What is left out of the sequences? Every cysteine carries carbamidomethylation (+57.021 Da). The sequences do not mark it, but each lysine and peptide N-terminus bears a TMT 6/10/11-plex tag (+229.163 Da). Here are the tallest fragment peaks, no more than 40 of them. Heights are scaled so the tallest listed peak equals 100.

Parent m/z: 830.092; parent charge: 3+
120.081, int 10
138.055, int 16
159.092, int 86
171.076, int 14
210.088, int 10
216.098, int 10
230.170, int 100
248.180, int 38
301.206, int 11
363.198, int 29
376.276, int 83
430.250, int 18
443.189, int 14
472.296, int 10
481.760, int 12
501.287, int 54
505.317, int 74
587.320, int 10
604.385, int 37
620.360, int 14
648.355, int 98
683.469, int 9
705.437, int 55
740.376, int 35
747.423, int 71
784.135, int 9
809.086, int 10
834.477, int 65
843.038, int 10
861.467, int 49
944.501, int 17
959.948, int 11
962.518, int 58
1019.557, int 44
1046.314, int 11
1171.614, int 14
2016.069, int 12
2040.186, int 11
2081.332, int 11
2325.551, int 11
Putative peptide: AEAFVNTWSSM[Oxidation]GQETVEK
Conf.: 90%
Close rivals: none
Modifications: oxidation on M11
Share of listed intensity explained: 76%
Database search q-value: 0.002
Peak identities: y1 376.276 | y2 505.317 | y3 604.385 | y4 705.437 | y5 834.477 | y7 1019.557 | b1 301.206 | b2 430.250 | b3 501.287 | b4 648.355 | b5 747.423 | b6 861.467 | b7 962.518 | b7-H2O 944.501 | a4 620.360 | int NT 216.098 | Imm-F 120.081 | Imm-W 159.092 | cleaved tag 230.170

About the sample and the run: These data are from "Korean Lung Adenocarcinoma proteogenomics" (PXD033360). The sample was prepared from Homo sapiens. The sample: material: lung tissue; clinical group: never-smoker lung adenocarcinoma without EGFR or ALK alteration; extract: tryptic peptides, high-pH reversed-phase fraction, global proteome; fraction: 3. Peptides were produced with trypsin as the protease. Which instrument and fragmentation? Q Exactive and HCD.